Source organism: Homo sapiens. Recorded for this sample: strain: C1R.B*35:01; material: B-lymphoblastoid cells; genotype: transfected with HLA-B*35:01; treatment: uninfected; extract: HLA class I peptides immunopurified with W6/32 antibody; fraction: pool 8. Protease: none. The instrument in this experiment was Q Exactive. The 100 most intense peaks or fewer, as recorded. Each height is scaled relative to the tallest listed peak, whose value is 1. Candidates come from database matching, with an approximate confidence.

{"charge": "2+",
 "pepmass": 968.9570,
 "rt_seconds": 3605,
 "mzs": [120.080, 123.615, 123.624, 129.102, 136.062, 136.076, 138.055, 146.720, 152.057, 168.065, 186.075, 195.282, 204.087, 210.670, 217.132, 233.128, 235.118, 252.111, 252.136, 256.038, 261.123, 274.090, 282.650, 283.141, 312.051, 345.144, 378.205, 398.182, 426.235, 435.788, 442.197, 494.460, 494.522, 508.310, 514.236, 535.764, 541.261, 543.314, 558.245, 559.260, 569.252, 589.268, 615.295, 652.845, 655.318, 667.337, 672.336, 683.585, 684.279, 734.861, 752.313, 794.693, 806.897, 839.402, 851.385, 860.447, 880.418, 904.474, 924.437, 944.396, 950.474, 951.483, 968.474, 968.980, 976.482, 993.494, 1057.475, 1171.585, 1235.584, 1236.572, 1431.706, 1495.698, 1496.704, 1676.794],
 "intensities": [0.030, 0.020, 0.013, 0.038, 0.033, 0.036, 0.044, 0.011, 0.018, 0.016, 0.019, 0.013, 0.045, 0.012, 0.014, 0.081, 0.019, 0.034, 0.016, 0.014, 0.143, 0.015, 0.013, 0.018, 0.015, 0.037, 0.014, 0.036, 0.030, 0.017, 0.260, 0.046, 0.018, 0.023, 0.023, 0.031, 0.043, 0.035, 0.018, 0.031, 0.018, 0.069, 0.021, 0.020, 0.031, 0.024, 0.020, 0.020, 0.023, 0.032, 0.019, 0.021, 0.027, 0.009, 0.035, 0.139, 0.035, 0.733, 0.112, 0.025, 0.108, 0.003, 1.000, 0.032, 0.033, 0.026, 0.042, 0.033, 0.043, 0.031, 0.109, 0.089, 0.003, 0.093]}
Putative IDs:
- YPHNGM(+15.99)IDLKYFPYY (0.99)
Formula: C94H125N19O24S | Theoretical neutral mass: 1935.8866 Da | Bond coverage: 8 of 14 | Source protein: Sodium/potassium-transporting ATPase subunit beta-3 (ATP1B3, P54709) | Protein's organism: Homo sapiens
Ions assigned: 345.144 -> y2, 442.197 -> y3, 589.268 -> y4, 880.418 -> y6, 993.494 -> y7, 1676.794 -> y13, 261.123 -> b2, 398.182 -> b3, 569.252 -> b5, 944.396 -> b8, 1057.475 -> b9, 1495.698 -> b12, 976.482 -> y7-NH3, 1431.706 -> b12-CH4SO, 233.128 -> a2, 120.080 -> imm(F), 136.076 -> imm(Y), 1496.704 -> b12 M+1